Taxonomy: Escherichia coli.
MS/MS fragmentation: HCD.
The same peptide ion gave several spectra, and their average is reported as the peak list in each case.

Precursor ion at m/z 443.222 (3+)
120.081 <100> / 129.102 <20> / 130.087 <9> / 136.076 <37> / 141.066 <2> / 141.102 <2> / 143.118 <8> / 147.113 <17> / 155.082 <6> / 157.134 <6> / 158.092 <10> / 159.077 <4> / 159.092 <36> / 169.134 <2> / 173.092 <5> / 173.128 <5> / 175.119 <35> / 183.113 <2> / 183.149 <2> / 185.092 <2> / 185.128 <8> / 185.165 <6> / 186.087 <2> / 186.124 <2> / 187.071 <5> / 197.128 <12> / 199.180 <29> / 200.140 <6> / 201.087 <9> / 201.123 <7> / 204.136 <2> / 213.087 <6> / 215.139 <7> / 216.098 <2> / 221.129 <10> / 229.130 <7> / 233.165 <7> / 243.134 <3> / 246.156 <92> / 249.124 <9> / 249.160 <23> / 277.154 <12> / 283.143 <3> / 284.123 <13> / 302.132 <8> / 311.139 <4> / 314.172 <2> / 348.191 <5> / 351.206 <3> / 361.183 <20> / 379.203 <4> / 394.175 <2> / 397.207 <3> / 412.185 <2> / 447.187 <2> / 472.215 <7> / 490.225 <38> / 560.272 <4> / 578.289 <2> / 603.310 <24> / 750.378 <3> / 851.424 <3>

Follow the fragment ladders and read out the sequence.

With a charge of 3+, the precursor at m/z 443.222 amounts to 1326.644 Da as a neutral molecule.

Reading the y ions from the C-terminus, with water plus a proton (19.018) as the start:
y1 175.119: +156.101 = R
y2 246.156: +71.037 = A
y3 361.183: +115.027 = D
y4 490.225: +129.042 = E
y5 603.310: +113.085 = L/I
y6 750.378: +147.068 = F
y7 851.424: +101.046 = T
What is left from the last y ion to MH+: 476.23 = unidentified residues

b ions read from the N-terminal end; the starting point is a proton (1.007):
b2 277.154: +276.147 = tentatively L/I + Y, order unknown
b3 348.191: +71.037 = A

b 348.191 plus y 851.424 differs from the neutral mass plus two protons by 129.04 = E

Sequence with mass gaps: [gap 276.147]AETFLEDAR. L = Leu or Ile.

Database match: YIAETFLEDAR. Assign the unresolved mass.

YI weighs 276.147, for the gap of 276.147.
Peptide mass: 1326.646 Da (calculated).

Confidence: 99%
Annotated peaks: 120.081: imm(F); 136.076: imm(Y); 157.134: int. IA-CO; 158.092: y1-NH3; 159.077: int. DA-CO; 173.092: int. AE-CO; 175.119: y1; 185.128: int. IA; 187.071: int. DA; 201.087: int. AE; 215.139: int. LE-CO; 221.129: int. TF-CO; 229.130: y2-NH3; 243.134: int. LE; 246.156: y2; 249.124: int. TF; 249.160: a2; 277.154: b2; 284.123: int. AET-H2O; 302.132: int. AET; 314.172: int. IAE; 348.191: b3; 361.183: y3; 472.215: y4-H2O; 490.225: y4; 560.272: b5-H2O; 603.310: y5; 750.378: y6; 851.424: y7